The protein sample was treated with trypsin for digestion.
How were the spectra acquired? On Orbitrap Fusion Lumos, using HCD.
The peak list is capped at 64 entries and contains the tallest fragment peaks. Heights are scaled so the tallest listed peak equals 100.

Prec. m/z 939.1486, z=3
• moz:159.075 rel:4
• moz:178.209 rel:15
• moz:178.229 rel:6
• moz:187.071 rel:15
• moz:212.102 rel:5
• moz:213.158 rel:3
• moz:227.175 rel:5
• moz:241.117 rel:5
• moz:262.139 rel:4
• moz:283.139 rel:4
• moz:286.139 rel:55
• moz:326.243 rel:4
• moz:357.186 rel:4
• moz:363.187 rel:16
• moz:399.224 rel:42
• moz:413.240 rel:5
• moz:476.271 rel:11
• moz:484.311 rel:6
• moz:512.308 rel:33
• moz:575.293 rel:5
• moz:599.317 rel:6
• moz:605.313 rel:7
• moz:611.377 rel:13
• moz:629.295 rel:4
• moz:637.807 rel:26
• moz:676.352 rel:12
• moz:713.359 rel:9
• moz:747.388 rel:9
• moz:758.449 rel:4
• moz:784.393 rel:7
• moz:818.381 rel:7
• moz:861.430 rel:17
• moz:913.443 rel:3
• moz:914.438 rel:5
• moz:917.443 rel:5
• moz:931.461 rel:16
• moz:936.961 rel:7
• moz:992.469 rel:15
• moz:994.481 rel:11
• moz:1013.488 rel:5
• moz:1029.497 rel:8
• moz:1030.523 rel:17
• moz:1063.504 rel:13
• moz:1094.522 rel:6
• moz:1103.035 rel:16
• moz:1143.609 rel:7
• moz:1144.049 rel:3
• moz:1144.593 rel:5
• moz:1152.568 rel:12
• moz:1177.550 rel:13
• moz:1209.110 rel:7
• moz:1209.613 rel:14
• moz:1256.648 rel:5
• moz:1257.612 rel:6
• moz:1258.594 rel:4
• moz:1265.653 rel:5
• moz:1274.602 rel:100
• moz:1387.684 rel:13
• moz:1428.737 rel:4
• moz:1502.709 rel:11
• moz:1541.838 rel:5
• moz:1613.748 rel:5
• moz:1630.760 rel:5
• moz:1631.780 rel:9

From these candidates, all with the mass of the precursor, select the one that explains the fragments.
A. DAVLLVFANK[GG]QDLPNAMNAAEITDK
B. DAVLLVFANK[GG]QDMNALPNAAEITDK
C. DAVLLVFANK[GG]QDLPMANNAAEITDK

A = DAVLLVFANK[GG]QDLPNAMNAAEITDK.

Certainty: confident, 99%
Explained peaks: {"y12+": 1274.602, "b3+": 286.139, "b4+": 399.224, "b5+": 512.308, "y12++": 637.807, "y8+": 861.430, "y19++": 1103.035, "y3+": 363.187, "b2+": 187.071, "y9+": 992.469, "y21++ isotope": 1209.613, "b6+": 611.377, "y11+": 1177.550, "y13+": 1387.684, "y10+": 1063.504, "y6+": 676.352, "y20++": 1152.568, "y14+": 1502.709, "y4+": 476.271, "y7+": 747.388, "y18++": 1029.497, "y5+": 605.313, "y16++": 936.961, "y21++": 1209.110, "y19-NH3++": 1094.522, "a5+": 484.311, "internal K[GG]QDL": 599.317, "b13+": 1541.838, "y15-NH3+": 1613.748, "internal FANK[GG]": 575.293, "internal LL": 227.175, "y15+": 1630.760, "y22-H2O++": 1256.648, "y22++": 1265.653, "internal PN": 212.102, "a2+": 159.075, "b12+": 1428.737, "y12-NH3++": 629.295, "internal PNA": 283.139, "internal NK[GG]": 357.186, "internal VLL": 326.243, "y2+": 262.139, "b7+": 758.449, "internal VL": 213.158, "y20-NH3++": 1144.049}